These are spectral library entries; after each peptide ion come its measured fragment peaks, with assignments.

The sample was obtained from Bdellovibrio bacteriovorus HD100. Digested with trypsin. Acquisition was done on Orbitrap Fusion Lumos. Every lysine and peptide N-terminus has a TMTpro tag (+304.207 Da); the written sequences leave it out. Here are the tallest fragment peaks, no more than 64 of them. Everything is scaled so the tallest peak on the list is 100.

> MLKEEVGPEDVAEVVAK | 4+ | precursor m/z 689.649
mz[522.356] = 100 [y2]
mz[451.319] = 86 [y1]
mz[868.971] = 70 [b10^2]
mz[669.900] = 62 [b6^2]
mz[623.403] = 53
mz[862.464] = 42
mz[719.388] = 40
mz[861.461] = 39
mz[120.080] = 39
mz[698.410] = 38 [b7^2]
mz[790.424] = 32
mz[621.424] = 31 [y3]
mz[620.365] = 29 [b5^2]
mz[364.149] = 24
mz[694.440] = 22
mz[395.716] = 21
mz[1226.609] = 21
mz[945.502] = 21 [b12-17^2]
mz[1225.607] = 20
mz[1018.544] = 20 [b13^2]
mz[399.150] = 19 [internal-GPED]
mz[482.259] = 16
mz[963.511] = 16
mz[918.501] = 15 [b11^2]
mz[473.254] = 15
mz[431.234] = 15
mz[944.497] = 14
mz[954.024] = 14 [b12^2]
mz[481.758] = 13
mz[226.816] = 12
mz[472.753] = 12
mz[342.128] = 11 [internal-PED]
mz[962.509] = 11
mz[1224.604] = 11
mz[263.102] = 10
mz[555.845] = 9 [b4^2]
mz[811.457] = 8 [b9^2]
mz[360.197] = 8
mz[230.170] = 6
mz[841.508] = 6
mz[221.127] = 6
mz[305.213] = 6 [tag ion]
mz[235.107] = 5
mz[546.786] = 5
mz[720.491] = 5 [y4]
mz[735.392] = 5
mz[532.790] = 5
mz[249.123] = 4
mz[226.832] = 4
mz[226.118] = 3
mz[521.352] = 3
mz[233.180] = 3
mz[1338.791] = 2 [b6]
mz[1092.575] = 2
mz[797.965] = 2
mz[1015.492] = 2
mz[1093.560] = 2
mz[1004.549] = 2
mz[1582.800] = 2
mz[1068.583] = 2
mz[1110.580] = 2
mz[1086.605] = 2
mz[721.485] = 2
mz[1239.721] = 2 [b5]
Estimated confidence: confident